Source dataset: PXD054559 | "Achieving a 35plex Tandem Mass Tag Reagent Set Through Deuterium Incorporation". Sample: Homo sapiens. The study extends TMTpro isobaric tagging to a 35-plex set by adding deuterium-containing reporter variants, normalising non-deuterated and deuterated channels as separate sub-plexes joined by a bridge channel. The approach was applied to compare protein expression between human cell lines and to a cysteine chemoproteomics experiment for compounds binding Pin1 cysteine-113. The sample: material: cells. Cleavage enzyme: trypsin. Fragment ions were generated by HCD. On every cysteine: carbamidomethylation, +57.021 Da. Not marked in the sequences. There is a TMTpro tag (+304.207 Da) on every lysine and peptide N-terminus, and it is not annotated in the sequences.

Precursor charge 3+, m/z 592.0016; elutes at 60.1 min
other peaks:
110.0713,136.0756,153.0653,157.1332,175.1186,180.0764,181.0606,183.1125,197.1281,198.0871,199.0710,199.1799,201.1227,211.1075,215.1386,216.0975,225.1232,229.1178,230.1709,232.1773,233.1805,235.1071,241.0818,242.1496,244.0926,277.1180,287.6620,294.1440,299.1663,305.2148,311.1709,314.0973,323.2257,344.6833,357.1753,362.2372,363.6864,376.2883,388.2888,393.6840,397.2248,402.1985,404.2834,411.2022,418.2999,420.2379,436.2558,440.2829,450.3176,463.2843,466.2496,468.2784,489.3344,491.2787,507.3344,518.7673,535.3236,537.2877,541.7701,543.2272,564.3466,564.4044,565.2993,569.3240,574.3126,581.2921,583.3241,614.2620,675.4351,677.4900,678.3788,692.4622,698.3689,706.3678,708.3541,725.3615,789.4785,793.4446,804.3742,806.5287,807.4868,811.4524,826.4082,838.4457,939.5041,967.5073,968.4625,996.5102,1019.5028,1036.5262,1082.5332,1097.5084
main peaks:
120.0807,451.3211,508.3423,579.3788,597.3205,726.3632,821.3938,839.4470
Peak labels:
y1	451.3211
imm. F	120.0807
b5	821.3938
y2	564.4044
intact tag	305.2148
y9-NH3²⁺	698.3689
b2	491.2787
b7	1097.5084
y3	677.4900
b6	968.4625
b4	706.3678
b1	362.2372
a4	678.3788
b3-H2O	574.3126
b5-NH3	804.3742
y7-NH3²⁺	583.3241
y4	806.5287
a2	463.2843
Candidate sequences: {"GETNDFELLK": "99%"}
Modifications: only the fixed ones
Calculated mass: 1772.9806 Da
Precursor error: +1.4 ppm
Share of listed intensity explained: 28%
Bond coverage: 8 of 9
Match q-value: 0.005
Precursor neutral mass: 1772.983 Da
Order taken from the database: T3-N4